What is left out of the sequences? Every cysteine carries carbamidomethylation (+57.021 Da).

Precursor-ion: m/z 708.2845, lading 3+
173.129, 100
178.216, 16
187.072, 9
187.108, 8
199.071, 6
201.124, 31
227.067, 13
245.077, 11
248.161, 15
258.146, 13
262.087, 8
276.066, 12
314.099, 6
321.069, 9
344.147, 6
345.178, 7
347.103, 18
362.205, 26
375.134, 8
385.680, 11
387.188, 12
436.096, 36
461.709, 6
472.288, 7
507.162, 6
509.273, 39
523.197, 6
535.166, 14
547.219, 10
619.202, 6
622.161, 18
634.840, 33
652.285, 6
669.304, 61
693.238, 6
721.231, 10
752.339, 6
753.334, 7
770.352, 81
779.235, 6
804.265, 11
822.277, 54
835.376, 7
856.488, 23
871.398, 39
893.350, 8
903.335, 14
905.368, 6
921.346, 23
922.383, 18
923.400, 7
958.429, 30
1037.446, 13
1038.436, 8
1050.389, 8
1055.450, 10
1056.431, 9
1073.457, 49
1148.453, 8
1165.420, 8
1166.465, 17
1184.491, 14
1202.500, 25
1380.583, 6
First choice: SLGECCDVEDSTTCFNTK
Chance of being right: 99%
Alternative assignments: none
Modifications: only the fixed ones
Formula: C83H131N23O36S3
Theoretical neutral mass: 2121.8289 Da
Intensity explained: 77%
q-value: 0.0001
Source protein: Vitamin D-binding protein (GC, F6WR51)
Organism: Macaca mulatta
Neutral mass: 2121.832 Da
Ions assigned: 248.161 = y2, 362.205 = y3, 509.273 = y4, 669.304 = y5, 770.352 = y6, 385.680 = y6^2+, 871.398 = y7, 958.429 = y8, 1073.457 = y9, 1202.500 = y10, 201.124 = b2, 258.146 = b3, 387.188 = b4, 547.219 = b5, 822.277 = b7, 921.346 = b8, 1050.389 = b9, 1165.420 = b10, 345.178 = y3-NH3, 752.339 = y6-H2O, 1055.450 = y9-H2O, 1056.431 = y9-NH3, 1184.491 = y10-H2O, 804.265 = b7-H2O, 903.335 = b8-H2O, 173.129 = a2, 893.350 = a8, 187.072 = internal GE, 227.067 = internal ED-H2O, 245.077 = internal ED, 262.087 = internal TC, 276.066 = internal CD, 321.069 = internal CC, 344.147 = internal DVE, 347.103 = internal GEC, 375.134 = internal CDV, 436.096 = internal CCD, 523.197 = internal TCFN, 535.166 = internal CCDV

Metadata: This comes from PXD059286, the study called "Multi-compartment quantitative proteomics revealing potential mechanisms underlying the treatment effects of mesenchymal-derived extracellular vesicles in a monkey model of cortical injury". Source organism: Macaca mulatta. Recorded for this sample: material: depleted plasma; health: cortical injury of primary motor cortex; time: 14 days after injury (before second infusion). The peptides come from proteins digested with trypsin. Acquisition details: instrument Orbitrap Fusion Lumos, fragmentation HCD.